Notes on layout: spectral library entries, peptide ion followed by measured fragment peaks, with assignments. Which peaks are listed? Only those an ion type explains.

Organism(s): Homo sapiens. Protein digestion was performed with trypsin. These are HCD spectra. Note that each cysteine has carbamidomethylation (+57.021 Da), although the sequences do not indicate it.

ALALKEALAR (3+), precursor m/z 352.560
157.134 999 a2
175.119 189 y1
185.129 305 b2
242.187 73 int LK
246.157 88 y2
256.166 67 b3
335.698 82 y6-NH3 2+
344.211 293 y6 2+
400.753 135 y7 2+
430.278 257 y4
436.272 291 y8 2+
492.814 109 y9 2+
541.309 26 y5-H2O
559.321 587 y5
687.415 344 y6
Certainty: 90%